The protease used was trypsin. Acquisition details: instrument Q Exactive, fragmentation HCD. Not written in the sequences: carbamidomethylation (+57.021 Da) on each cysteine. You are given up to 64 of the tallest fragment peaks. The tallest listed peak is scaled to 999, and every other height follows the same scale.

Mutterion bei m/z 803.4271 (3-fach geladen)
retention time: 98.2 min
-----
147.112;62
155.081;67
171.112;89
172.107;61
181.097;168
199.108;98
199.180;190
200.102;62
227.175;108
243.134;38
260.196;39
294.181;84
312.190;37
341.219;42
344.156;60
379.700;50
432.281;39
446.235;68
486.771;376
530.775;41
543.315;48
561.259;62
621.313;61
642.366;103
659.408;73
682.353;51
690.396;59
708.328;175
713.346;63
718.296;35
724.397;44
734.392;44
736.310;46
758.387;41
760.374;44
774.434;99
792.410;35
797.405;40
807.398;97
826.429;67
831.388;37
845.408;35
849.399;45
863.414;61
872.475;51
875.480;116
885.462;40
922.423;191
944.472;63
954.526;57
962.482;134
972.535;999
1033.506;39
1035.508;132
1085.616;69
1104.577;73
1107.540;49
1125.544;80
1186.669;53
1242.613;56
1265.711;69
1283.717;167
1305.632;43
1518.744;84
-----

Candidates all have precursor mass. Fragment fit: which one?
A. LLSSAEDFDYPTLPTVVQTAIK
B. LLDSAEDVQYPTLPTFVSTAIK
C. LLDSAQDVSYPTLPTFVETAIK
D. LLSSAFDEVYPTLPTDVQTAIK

Candidate D. Matched ions (b and y): 6 for A, 4 for B, 4 for C and 17 for D.

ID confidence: 99%
What each peak is: 972.535 (y(9)), 486.771 (y(9)^2+), 199.180 (a(2)), 181.097 (PT-H2O internal), 1283.717 (y(12)), 962.482 (b(9)), 875.480 (y(8)), 227.175 (b(2)), 642.366 (y(12)^2+), 774.434 (y(7)), 199.108 (PT internal), 171.112 (PT-CO internal), 294.181 (PTL-H2O internal), 1125.544 (b(10)), 659.408 (y(6)), 1265.711 (y(12)-H2O), 1085.616 (y(10)), 944.472 (b(9)-H2O), 147.112 (y(1)), 863.414 (b(8)), 954.526 (y(9)-H2O), 1186.669 (y(11)), 1107.540 (b(10)-H2O), 543.315 (y(10)^2+), 1305.632 (b(12)-H2O), 432.281 (y(4)), 260.196 (y(2)), 312.190 (PTL internal), 845.408 (b(8)-H2O)